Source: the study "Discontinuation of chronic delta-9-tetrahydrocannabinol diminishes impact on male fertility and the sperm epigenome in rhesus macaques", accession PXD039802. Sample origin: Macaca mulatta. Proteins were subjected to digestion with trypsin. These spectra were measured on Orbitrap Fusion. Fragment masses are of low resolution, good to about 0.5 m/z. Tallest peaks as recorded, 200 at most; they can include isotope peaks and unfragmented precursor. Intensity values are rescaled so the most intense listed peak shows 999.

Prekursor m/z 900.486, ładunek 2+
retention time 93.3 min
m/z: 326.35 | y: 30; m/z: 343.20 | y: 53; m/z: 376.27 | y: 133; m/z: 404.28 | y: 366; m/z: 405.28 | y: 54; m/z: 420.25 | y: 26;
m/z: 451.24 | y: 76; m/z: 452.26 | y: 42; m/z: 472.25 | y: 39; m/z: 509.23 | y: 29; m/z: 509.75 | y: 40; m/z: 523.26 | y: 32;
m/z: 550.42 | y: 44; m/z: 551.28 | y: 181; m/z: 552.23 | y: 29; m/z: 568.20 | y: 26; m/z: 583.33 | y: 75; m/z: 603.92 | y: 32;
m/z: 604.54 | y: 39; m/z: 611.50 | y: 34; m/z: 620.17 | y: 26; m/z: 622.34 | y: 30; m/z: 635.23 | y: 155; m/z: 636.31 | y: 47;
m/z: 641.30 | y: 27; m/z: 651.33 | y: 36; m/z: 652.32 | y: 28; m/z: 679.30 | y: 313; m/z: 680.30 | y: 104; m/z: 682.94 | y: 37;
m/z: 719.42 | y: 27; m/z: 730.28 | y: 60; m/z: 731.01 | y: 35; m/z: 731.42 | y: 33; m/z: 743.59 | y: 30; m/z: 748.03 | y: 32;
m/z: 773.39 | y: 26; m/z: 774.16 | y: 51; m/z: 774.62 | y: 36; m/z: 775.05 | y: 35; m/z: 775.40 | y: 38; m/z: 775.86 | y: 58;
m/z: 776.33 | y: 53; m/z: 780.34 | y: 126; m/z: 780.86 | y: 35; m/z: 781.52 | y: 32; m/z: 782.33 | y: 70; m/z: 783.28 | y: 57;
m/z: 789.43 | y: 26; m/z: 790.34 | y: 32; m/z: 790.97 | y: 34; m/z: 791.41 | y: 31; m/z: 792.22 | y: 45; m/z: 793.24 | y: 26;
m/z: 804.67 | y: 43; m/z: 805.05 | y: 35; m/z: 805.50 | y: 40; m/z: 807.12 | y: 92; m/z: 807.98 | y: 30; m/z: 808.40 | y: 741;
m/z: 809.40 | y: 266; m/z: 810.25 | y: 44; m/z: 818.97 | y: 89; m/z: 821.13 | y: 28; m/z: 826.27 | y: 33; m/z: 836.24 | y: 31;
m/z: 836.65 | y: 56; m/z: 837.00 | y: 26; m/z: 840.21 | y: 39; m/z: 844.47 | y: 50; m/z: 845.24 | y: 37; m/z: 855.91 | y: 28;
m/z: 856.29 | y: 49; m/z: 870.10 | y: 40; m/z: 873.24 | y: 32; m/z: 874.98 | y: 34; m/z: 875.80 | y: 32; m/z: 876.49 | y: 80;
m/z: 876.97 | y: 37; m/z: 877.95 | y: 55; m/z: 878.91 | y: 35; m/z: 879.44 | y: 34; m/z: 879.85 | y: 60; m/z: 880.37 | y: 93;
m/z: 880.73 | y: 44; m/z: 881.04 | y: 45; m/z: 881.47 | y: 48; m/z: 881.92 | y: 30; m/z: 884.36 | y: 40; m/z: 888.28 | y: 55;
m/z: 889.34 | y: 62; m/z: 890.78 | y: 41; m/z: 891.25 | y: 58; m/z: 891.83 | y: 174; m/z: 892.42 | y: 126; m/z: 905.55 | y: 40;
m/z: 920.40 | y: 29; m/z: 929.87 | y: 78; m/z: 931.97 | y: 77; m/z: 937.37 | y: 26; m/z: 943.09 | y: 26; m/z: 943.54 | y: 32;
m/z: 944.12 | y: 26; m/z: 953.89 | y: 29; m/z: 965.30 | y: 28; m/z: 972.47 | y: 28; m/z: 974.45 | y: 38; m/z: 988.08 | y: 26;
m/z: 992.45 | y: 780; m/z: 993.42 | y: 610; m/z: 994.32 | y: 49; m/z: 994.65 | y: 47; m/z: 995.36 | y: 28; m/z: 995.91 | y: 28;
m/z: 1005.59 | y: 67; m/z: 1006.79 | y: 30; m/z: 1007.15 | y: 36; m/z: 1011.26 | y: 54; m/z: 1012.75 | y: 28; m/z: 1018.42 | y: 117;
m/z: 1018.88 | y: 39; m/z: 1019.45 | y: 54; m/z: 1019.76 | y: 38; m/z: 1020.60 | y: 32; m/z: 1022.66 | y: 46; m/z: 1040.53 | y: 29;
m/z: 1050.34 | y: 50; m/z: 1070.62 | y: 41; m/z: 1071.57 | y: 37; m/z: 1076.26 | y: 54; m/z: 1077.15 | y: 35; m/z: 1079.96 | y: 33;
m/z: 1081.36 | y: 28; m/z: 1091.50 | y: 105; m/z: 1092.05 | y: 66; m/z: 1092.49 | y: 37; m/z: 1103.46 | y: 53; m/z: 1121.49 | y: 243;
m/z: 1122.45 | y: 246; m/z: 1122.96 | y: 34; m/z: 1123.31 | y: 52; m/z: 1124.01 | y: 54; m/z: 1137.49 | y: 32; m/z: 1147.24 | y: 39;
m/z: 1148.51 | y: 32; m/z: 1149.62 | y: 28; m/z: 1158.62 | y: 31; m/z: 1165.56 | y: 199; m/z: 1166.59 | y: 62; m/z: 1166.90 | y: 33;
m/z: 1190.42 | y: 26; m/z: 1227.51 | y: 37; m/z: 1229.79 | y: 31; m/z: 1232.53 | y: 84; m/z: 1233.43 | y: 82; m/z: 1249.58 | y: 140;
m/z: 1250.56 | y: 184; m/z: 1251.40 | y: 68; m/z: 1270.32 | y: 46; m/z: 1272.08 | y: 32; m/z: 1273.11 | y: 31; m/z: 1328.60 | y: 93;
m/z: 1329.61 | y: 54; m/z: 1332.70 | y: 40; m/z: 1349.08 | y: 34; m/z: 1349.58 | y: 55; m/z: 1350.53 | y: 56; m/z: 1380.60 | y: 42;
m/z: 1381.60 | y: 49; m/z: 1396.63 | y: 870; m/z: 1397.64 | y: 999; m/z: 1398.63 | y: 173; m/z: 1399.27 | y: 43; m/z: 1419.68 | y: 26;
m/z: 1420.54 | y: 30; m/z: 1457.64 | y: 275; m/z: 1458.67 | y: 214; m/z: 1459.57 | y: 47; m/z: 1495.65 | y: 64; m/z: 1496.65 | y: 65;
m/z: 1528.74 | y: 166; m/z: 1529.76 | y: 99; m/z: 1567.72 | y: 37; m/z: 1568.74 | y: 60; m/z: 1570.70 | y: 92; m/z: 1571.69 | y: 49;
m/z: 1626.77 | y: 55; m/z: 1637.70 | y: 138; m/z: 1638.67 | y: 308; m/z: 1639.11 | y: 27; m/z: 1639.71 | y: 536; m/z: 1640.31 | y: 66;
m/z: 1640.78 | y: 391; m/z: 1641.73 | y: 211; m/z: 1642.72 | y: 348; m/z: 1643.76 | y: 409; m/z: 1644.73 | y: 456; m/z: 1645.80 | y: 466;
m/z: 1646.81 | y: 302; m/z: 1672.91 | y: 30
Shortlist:
* [TMTpro]-VFQEPLFYEAPR: very strong, 99%
Mods: a TMTpro tag on the N-terminus
Calculated monoisotopic mass: 1798.9579 Da
Explained intensity: 38%
Bonds covered: 9 of 11
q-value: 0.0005
Neutral mass: 1798.957 Da
Residues whose order the peaks leave open: P5-L6, P11-R12
Marked peaks: 343.20: y3, 472.25: y4, 635.23: y5, 782.33: y6, 992.45: y8, 1121.49: y9, 1249.58: y10, 1396.63: y11, 404.28: b1, 551.28: b2, 679.30: b3, 808.40: b4, 1018.42: b6, 1165.56: b7, 1328.60: b8, 1457.64: b9, 1528.74: b10, 974.45: y8-18, 1103.46: y9-18, 1232.53: y10-17, 790.34: b4-18, 376.27: a1, 523.26: a2, 651.33: a3, 780.34: a4, 892.42: precursor-17^2, 405.28: b1 isotope, 552.23: b2 isotope, 636.31: y5 isotope, 680.30: b3 isotope, 809.40: b4 isotope, 993.42: y8 isotope, 1166.59: b7 isotope, 1233.43: y10-17 isotope, 1329.61: b8 isotope, 1458.67: b9 isotope, 1529.76: b10 isotope